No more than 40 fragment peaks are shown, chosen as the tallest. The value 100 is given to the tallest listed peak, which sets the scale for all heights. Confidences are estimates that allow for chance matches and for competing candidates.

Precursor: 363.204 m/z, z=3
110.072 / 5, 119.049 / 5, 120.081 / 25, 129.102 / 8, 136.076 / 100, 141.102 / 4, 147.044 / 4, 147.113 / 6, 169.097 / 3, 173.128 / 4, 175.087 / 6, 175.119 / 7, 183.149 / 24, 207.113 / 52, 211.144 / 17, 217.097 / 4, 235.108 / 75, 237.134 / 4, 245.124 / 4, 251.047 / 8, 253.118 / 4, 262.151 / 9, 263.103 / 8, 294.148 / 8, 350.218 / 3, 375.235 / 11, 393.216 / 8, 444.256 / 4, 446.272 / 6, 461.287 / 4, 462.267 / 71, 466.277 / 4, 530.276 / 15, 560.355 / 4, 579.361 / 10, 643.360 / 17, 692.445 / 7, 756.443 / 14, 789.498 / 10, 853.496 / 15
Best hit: YAPLIHVM(+15.99)K (0.99)
PTMs: oxidation on M8
Share of listed intensity explained: 71%
Bonds covered: 7 of 8
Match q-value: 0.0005
Annotated peaks:
| m/z | ion |
|---|---|
| 147.113 | y1+ |
| 294.148 | y2+ |
| 393.216 | y3+ |
| 530.276 | y4+ |
| 643.360 | y5+ |
| 756.443 | y6+ |
| 853.496 | y7+ |
| 235.108 | b2+ |
| 129.102 | y1-H2O+ |
| 466.277 | y4-CH4SO+ |
| 579.361 | y5-CH4SO+ |
| 692.445 | y6-CH4SO+ |
| 789.498 | y7-CH4SO+ |
| 217.097 | b2-H2O+ |
| 207.113 | a2+ |
| 141.102 | internal AP-CO |
| 169.097 | internal AP |
| 183.149 | internal PL-CO |
| 211.144 | internal PL |
| 237.134 | internal HV |
| 350.218 | internal IHV |
| 461.287 | internal PLIH |
| 560.355 | internal PLIHV |
| 110.072 | immonium H |
| 136.076 | immonium Y |

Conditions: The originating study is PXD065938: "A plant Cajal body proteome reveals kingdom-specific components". Biological source: Nicotiana benthamiana. The sample: material: leaf; extract: streptavidin-enriched biotinylated proteins; treatment: biotin labelling; method: Q Exactive HF, top7; pooled peak list. Proteins were cut into peptides with trypsin. Peaks come from MaxQuant's processed lists, in which most multiply charged fragments are given as 1+.